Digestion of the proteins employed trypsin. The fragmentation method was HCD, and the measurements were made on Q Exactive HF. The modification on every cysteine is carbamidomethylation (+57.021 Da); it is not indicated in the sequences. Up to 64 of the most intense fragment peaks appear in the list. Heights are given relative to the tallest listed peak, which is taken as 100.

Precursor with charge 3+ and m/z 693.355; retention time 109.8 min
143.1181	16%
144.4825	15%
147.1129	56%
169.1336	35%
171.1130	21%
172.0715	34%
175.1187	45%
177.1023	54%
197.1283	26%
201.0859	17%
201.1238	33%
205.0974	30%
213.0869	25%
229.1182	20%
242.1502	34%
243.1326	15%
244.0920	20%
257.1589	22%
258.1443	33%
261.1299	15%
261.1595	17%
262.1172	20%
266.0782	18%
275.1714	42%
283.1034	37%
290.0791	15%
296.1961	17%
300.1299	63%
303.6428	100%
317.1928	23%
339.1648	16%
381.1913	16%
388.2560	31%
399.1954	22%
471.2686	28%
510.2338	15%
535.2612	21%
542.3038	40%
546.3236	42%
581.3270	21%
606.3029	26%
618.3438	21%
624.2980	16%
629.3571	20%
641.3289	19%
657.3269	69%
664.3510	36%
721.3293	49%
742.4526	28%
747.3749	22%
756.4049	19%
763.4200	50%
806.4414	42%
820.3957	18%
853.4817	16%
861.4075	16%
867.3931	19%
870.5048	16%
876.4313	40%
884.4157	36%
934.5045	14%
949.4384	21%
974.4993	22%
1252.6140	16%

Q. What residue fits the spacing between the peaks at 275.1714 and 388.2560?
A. The observed gap, 113.0846, agrees with the residue mass of leucine or isoleucine (L/I), 113.0841.

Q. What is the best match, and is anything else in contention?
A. NGQVELNEFLQLM[Oxidation]SAIQK (high)

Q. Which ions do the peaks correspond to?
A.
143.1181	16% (unassigned)
144.4825	15% (unassigned)
147.1129	56% (y1)
169.1336	35% (unassigned)
171.1130	21% (unassigned)
172.0715	34% (b2)
175.1187	45% (unassigned)
177.1023	54% (unassigned)
197.1283	26% (unassigned)
201.0859	17% (unassigned)
201.1238	33% (unassigned)
205.0974	30% (unassigned)
213.0869	25% (unassigned)
229.1182	20% (unassigned)
242.1502	34% (unassigned)
243.1326	15% (unassigned)
244.0920	20% (unassigned)
257.1589	22% (y2-H2O)
258.1443	33% (y2-NH3)
261.1299	15% (unassigned)
261.1595	17% (unassigned)
262.1172	20% (unassigned)
266.0782	18% (unassigned)
275.1714	42% (y2)
283.1034	37% (b3-NH3)
290.0791	15% (unassigned)
296.1961	17% (unassigned)
300.1299	63% (b3)
303.6428	100% (unassigned)
317.1928	23% (unassigned)
339.1648	16% (unassigned)
381.1913	16% (b4-H2O)
388.2560	31% (y3)
399.1954	22% (b4)
471.2686	28% (unassigned)
510.2338	15% (b5-H2O)
535.2612	21% (unassigned)
542.3038	40% (unassigned)
546.3236	42% (y5)
581.3270	21% (unassigned)
606.3029	26% (unassigned)
618.3438	21% (unassigned)
624.2980	16% (b6-NH3)
629.3571	20% (y6-CH4SO)
641.3289	19% (b6)
657.3269	69% (unassigned)
664.3510	36% (unassigned)
721.3293	49% (unassigned)
742.4526	28% (unassigned)
747.3749	22% (unassigned)
756.4049	19% (unassigned)
763.4200	50% (unassigned)
806.4414	42% (y7)
820.3957	18% (unassigned)
853.4817	16% (unassigned)
861.4075	16% (unassigned)
867.3931	19% (b8-NH3)
870.5048	16% (y8-CH4SO)
876.4313	40% (unassigned)
884.4157	36% (b8)
934.5045	14% (y8)
949.4384	21% (unassigned)
974.4993	22% (unassigned)
1252.6140	16% (unassigned)

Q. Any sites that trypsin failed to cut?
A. Missed cleavages: none.

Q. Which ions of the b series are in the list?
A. b2, b3, b4, b6 and b8.

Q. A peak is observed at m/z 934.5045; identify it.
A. The signal at m/z 934.5045 is annotated y8: the last 8 residues (QLMSAIQK), charge 1+.